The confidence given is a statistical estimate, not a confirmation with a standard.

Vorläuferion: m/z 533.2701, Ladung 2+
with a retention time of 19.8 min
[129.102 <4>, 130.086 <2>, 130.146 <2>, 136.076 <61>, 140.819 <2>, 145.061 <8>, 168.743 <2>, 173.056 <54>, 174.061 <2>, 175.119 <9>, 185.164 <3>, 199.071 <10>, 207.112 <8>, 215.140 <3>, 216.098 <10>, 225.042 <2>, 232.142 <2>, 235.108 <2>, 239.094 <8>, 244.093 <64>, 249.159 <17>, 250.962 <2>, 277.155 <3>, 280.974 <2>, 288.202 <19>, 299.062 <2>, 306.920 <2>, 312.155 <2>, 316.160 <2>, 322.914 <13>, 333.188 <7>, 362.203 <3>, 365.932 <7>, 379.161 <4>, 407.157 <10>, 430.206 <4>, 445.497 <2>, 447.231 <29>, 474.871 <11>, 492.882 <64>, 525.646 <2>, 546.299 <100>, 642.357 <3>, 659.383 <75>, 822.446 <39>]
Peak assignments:
* 136.076 = imm(Y)
* 145.061 = a2
* 173.056 = b2
* 174.061 = b2 isotope
* 175.119 = y1
* 207.112 = AY-CO internal
* 216.098 = a3
* 232.142 = y2
* 235.108 = AY internal
* 244.093 = b3
* 249.159 = YI-CO internal
* 277.155 = YI internal
* 316.160 = y3-NH3
* 333.188 = y3
* 379.161 = a4
* 407.157 = b4
* 430.206 = y4-NH3
* 447.231 = y4
* 546.299 = y5
* 642.357 = y6-NH3
* 659.383 = y6
* 822.446 = y7
Suggested sequence: DGAYIVNTGR - secure
PTMs: none | Elemental formula: C45H72N14O16 | Explained intensity: 75% | Backbone bonds with an ion: 8 of 9 | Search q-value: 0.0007

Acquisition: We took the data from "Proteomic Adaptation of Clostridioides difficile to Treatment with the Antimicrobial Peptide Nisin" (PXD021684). Organism of origin: Clostridioides difficile 630. The sample: strain: 630Δerm; genotype: wild type; material: cells; medium: brain heart infusion; treatment: none (control, before nisin); time: 0 min; extract: membrane fraction; method: Q Exactive, top10 DDA. The proteins underwent trypsin digestion. Acquired with HCD fragmentation.